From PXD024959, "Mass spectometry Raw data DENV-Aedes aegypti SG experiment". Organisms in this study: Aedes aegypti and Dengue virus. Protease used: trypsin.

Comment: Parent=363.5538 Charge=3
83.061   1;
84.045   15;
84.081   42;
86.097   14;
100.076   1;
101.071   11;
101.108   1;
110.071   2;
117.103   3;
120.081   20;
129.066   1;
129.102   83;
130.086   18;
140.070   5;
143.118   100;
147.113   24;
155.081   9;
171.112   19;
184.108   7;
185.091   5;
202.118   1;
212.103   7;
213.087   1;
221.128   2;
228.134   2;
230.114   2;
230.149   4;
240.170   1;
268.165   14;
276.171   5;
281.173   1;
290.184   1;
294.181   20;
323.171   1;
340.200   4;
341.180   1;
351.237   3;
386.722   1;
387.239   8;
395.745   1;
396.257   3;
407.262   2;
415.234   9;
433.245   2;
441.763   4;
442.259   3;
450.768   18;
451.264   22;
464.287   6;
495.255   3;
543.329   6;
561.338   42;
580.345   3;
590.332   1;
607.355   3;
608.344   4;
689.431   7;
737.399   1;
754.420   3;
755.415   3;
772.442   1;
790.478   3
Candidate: AVQTKPGLFK
Probability correct: 0.50
Other candidates: AVQTKPGIFK (0.50)
Leucine and isoleucine cannot be told apart here.
Observed mass: 1087.640 Da
Explained peaks, assuming the first:
- Imm-Q-NH3, 84.045
- Imm-K-NH3, 84.081
- Imm-L/I, 86.097
- Imm-Q, 101.071
- Imm-K, 101.108
- Imm-F, 120.081
- y1-H2O, 129.102
- y1-NH3, 130.086
- a2, 143.118
- y1, 147.113
- internal-PG, 155.081
- b2, 171.112
- internal-QT-CO, 202.118
- internal-QT-H2O, 212.103
- internal-VQ, 228.134
- internal-QT, 230.114
- internal-TK, 230.149
- internal-PGL, 268.165
- y2-H2O, 276.171
- y5^2, 281.173
- y2, 294.181
- y7^2, 395.745
- internal-KPGL, 396.257
- y3, 407.262
- internal-PGLF, 415.234
- y8-H2O^2, 450.768
- y8-NH3^2, 451.264
- y4, 464.287
- y5, 561.338
- b6-H2O, 607.355
- b6-NH3, 608.344
- y6, 689.431
- y7, 790.478